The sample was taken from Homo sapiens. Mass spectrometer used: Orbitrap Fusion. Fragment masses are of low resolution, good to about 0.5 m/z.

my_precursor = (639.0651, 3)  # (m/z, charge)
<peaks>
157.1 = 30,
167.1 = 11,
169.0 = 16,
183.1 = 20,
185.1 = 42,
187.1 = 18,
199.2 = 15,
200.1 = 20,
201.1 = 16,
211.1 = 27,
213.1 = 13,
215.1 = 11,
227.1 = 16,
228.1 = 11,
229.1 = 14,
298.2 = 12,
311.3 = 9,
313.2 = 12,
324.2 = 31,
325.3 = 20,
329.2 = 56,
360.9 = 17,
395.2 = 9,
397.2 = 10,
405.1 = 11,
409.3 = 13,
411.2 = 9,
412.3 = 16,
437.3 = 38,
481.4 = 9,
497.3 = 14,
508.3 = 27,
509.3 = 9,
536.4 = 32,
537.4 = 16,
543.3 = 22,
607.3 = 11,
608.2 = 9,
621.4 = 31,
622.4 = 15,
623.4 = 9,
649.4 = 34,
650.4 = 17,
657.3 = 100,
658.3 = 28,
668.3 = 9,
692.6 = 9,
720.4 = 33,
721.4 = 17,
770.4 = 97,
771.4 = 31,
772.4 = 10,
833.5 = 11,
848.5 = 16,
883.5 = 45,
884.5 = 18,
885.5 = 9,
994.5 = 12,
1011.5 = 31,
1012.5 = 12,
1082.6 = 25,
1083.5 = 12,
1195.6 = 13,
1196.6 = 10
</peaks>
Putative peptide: LAPLLLVLAQLINMNLR[+10.0083]
Conf.: 0.99
Mods: a heavy SILAC label on R17
Molecular formula: C82[13C]6H157N19[15N]4O21S
Calculated monoisotopic mass: 1914.1728 Da
Error: +0.4 ppm
Intensity explained: 58%
Backbone bonds with an ion: 11 of 16
Source protein: UDP-glucose:glycoprotein glucosyltransferase 1 (UGGT1, Q9NYU2)
Protein positions: 1003-1019
Order taken from the database: L1-L5, L16-R17
Explained peaks:
| m/z | ion |
|---|---|
| 157.1 | a2 |
| 167.1 | b2-H2O or y1-H2O |
| 185.1 | y1 or b2 |
| 298.2 | y2 |
| 329.2 | y5(2+) |
| 395.2 | b4 or y3-NH3 |
| 412.3 | y3 |
| 508.3 | b5 |
| 509.3 | b5 isotope |
| 543.3 | y4 |
| 621.4 | b6 |
| 622.4 | b6 isotope |
| 657.3 | y5 |
| 658.3 | y5 isotope |
| 720.4 | b7 |
| 721.4 | b7 isotope |
| 770.4 | y6 |
| 771.4 | y6 isotope |
| 833.5 | b8 |
| 883.5 | y7 |
| 884.5 | y7 isotope |
| 994.5 | y8-NH3 |
| 1011.5 | y8 |
| 1012.5 | y8 isotope |
| 1082.6 | y9 |
| 1083.5 | y9 isotope |
| 1195.6 | y10 |
| 1196.6 | y10 isotope |